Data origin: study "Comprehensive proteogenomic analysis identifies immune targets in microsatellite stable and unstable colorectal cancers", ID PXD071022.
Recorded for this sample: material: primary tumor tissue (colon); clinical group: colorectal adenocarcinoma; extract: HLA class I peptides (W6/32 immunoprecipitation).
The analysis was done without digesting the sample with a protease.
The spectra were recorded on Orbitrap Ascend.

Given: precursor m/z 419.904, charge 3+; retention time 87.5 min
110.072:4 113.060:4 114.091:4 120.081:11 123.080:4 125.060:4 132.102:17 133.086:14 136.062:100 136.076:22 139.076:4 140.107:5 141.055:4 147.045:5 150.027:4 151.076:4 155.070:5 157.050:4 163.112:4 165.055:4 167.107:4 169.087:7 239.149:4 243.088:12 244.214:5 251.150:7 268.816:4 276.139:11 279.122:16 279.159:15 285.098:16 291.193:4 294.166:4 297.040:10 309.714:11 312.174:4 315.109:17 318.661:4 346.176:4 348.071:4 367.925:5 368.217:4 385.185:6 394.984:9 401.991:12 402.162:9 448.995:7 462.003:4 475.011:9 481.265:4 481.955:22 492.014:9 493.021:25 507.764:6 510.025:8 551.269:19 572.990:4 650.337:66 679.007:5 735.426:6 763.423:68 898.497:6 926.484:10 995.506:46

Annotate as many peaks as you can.
y1 132.102
b2 294.166
b4 551.269
b4²⁺ 276.139
b5 650.337
b6 763.423
b7 926.484
y1-H2O 114.091
b2-NH3²⁺ 139.076
b8-H2O 995.506
a6 735.426
imm(H) 110.072
imm(Y) 136.076

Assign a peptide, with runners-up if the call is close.
RHQEVLYSLL
Probability: 0.99